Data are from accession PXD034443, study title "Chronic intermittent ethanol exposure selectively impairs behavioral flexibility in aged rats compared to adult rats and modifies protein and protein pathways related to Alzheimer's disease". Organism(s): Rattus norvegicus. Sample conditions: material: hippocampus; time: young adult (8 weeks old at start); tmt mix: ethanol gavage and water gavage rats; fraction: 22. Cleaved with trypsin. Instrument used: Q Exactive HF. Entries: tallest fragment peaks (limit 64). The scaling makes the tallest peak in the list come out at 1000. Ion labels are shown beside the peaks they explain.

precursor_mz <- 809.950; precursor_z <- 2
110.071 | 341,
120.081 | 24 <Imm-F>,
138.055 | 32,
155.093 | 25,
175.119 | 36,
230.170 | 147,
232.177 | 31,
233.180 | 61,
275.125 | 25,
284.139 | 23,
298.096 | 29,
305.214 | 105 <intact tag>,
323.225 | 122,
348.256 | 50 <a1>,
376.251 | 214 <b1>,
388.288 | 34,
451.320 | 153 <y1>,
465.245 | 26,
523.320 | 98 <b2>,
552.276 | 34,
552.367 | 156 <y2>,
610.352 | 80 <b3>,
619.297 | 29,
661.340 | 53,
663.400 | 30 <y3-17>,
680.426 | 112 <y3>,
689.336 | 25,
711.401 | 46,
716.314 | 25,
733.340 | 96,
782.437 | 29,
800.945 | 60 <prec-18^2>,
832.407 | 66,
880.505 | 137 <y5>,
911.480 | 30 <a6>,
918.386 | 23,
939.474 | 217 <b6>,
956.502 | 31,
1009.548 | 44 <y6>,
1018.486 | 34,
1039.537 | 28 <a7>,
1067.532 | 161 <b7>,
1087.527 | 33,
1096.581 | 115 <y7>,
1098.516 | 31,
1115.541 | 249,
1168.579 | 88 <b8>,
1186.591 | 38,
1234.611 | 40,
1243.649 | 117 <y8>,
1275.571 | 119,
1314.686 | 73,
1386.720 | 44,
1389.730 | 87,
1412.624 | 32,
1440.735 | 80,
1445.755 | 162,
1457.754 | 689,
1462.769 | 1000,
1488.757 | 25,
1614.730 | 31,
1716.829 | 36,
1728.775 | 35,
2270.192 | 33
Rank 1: (tmtpro)-AFSEAEQTK(tmtpro)
P(correct): 99%
Calculated monoisotopic mass: 1617.8859 Da | Cleavages seen: 7 of 8 | Species: Rattus norvegicus | Order taken from the database: A5-E6